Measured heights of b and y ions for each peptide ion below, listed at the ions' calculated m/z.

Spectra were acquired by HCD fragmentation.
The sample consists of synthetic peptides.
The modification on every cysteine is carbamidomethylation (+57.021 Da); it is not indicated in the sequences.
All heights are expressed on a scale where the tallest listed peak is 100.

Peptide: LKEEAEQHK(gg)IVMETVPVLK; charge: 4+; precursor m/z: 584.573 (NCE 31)
147.113 9 [y_1]
228.663 16 [y_4++]
242.186 12 [b_2]
260.197 18 [y_2]
278.197 1 [y_5++]
359.265 4 [y_3]
371.229 2 [b_3]
440.902 2 [b_10+++]
456.318 100 [y_4]
458.762 2 [y_8++]
473.925 7 [b_11+++]
483.238 2 [b_8++]
500.271 3 [b_4]
555.386 11 [y_5]
560.619 2 [b_13+++]
571.309 2 [b_5]
594.301 6 [b_14+++]
604.307 12 [b_9++]
656.434 31 [y_6]
660.849 21 [b_10++]
692.698 2 [b_17+++]
700.351 3 [b_6]
710.383 27 [b_11++]
741.400 8 [y_18+++]
754.437 3 [y_12++]
775.903 11 [b_12++]
785.477 24 [y_7]
828.410 3 [b_7]
840.425 13 [b_13++]
890.949 15 [b_14++]
916.517 17 [y_8]
918.506 3 [y_15++]
940.483 3 [b_15++]
965.469 3 [b_8]
1015.586 4 [y_9]

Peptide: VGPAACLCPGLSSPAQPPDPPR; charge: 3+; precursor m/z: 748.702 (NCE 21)
157.097 2 [b_2]
175.119 3 [y_1]
254.150 2 [b_3]
325.187 5 [b_4]
339.682 62 [y_6++]
369.224 42 [y_3]
396.224 8 [b_5]
403.711 4 [y_7++]
487.756 56 [y_9++]
531.272 16 [y_10++]
556.255 6 [b_6]
574.788 5 [y_11++]
581.304 7 [y_5]
669.339 15 [b_7]
678.357 100 [y_6]
708.367 16 [y_14++]
788.383 7 [y_15++]
806.416 10 [y_7]
829.370 37 [b_8]
877.453 7 [y_8]
974.505 65 [y_9]
983.444 24 [b_10]
1044.504 14 [y_20++]
1061.537 9 [y_10]
1096.528 17 [b_11]
1148.569 14 [y_11]
1183.560 11 [b_12]
1270.592 27 [b_13]
1438.682 4 [b_15]
1566.740 9 [b_16]

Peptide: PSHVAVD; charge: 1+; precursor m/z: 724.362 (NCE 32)
322.151 100 [b_3]
421.219 76 [b_4]
492.257 94 [b_5]
540.278 17 [y_5]
591.325 49 [b_6]
627.310 11 [y_6]

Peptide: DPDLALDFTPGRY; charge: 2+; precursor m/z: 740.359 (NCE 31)
182.081 2 [y_1]
213.087 100 [b_2]
328.114 26 [b_3]
338.182 2 [y_2]
395.204 7 [y_3]
441.198 14 [b_4]
492.257 89 [y_4]
512.235 45 [b_5]
593.304 42 [y_5]
625.319 19 [b_6]
740.373 61 [y_6]
855.400 87 [y_7]
887.415 3 [b_8]
968.484 57 [y_8]
988.462 3 [b_9]
1039.521 5 [y_9]

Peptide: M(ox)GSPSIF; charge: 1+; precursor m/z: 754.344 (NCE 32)
166.086 3 [y_1]
205.064 100 [b_2]
279.170 26 [y_2]
292.096 50 [b_3]
366.202 5 [y_3]
389.149 4 [b_4]
463.255 83 [y_4]
476.181 14 [b_5]
589.265 8 [b_6]

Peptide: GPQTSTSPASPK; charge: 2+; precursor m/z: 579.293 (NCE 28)
147.113 3 [y_1]
155.081 25 [b_2]
244.166 34 [y_2]
283.140 20 [b_3]
331.198 12 [y_3]
384.188 16 [b_4]
402.235 1 [y_4]
471.220 6 [b_5]
499.287 32 [y_5]
502.256 2 [y_10++]
550.783 22 [y_11++]
572.267 1 [b_6]
586.320 25 [y_6]
659.299 3 [b_7]
687.367 42 [y_7]
774.399 71 [y_8]
875.447 100 [y_9]
914.421 4 [b_10]
1003.505 28 [y_10]

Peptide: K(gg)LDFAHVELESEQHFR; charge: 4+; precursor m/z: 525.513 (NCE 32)
175.119 30 [y_1]
230.127 27 [y_3++]
294.156 18 [y_4++]
322.187 50 [y_2]
356.229 8 [b_2]
402.193 31 [y_6++]
413.714 21 [b_6++]
459.246 76 [y_3]
466.715 13 [y_7++]
470.897 40 [y_11+++]
494.576 8 [y_12+++]
523.257 27 [y_8++]
527.769 17 [b_8++]
543.599 26 [y_13+++]
581.941 100 [y_14+++]
584.311 18 [b_9++]
587.305 53 [y_4]
587.778 44 [y_9++]
618.325 12 [b_4]
619.636 53 [y_15+++]
637.312 46 [y_10++]
648.833 12 [b_10++]
689.362 25 [b_5]
705.842 31 [y_11++]
716.347 24 [y_5]
741.360 16 [y_12++]
803.379 50 [y_6]
814.894 15 [y_13++]
826.421 10 [b_6]
872.408 32 [y_14++]
925.489 8 [b_7]
928.950 13 [y_15++]
932.422 31 [y_7]
1045.506 26 [y_8]
1054.532 10 [b_8]
1174.549 24 [y_9]
1273.617 7 [y_10]

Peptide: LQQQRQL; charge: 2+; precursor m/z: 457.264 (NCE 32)
132.102 2 [y_1]
242.150 24 [b_2]
260.160 1 [y_2]
327.688 6 [b_5++]
391.717 22 [b_6++]
400.722 3 [y_6++]
416.262 10 [y_3]
544.320 20 [y_4]
654.368 11 [b_5]
672.379 100 [y_5]
782.427 2 [b_6]
800.437 20 [y_6]

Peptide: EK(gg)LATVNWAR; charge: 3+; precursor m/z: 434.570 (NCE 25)
175.119 7 [y_1]
216.621 2 [y_3++]
246.156 15 [y_2]
273.643 4 [y_4++]
323.177 2 [y_5++]
329.182 2 [b_5++]
372.188 5 [b_2]
373.701 1 [y_6++]
432.235 38 [y_3]
485.272 3 [b_3]
546.278 100 [y_4]
556.309 6 [b_4]
645.347 12 [y_5]
657.357 23 [b_5]
746.394 8 [y_6]
756.425 6 [b_6]
817.432 1 [y_7]
870.468 3 [b_7]